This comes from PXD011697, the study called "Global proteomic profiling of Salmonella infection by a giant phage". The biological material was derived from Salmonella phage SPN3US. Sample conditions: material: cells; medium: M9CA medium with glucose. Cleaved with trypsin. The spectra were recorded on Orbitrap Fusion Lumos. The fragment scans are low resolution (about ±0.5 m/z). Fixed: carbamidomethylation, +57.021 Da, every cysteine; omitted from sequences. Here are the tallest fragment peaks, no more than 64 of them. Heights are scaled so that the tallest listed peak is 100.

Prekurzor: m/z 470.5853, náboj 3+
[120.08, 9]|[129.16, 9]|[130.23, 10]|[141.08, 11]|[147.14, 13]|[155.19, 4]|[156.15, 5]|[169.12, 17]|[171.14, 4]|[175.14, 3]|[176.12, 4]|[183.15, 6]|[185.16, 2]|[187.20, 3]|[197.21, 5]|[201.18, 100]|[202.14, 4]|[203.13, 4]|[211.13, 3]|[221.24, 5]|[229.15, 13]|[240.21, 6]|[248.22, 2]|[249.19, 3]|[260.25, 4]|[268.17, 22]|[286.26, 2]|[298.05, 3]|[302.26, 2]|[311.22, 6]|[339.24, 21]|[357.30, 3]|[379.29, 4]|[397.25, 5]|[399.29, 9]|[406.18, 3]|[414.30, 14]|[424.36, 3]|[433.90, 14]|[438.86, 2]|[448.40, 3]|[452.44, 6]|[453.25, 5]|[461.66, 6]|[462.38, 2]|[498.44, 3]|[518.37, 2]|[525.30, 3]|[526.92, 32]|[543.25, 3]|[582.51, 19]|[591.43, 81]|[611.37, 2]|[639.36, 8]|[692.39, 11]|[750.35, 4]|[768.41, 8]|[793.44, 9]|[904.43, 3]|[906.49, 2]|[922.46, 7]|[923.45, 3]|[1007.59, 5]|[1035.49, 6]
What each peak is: a2 (201.18), y11(2+) (591.43), y10(2+) (526.92), y11-18(2+) (582.51), y8(2+) (433.90), y4 (414.30), y1 (147.14), b2 (229.15), y1-17 (130.23), y1-18 (129.16), y6 (639.36), y2 (260.25), y9(2+) (498.44), b2-18 (211.13), y5-17 (525.30)
Possible peptides:
* DIEGEARPQPGIK, confident, 99%
PTMs: none
Monoisotopic mass: 1408.7310 Da
Mass error: +2.1 ppm
Share of listed intensity explained: 55%
Backbone bonds with an ion: 8 of 12
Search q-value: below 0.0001
Precursor neutral mass: 1408.734 Da
Stretches of unproven order: D1-I2, A6-R7, P8-Q9, P10-G11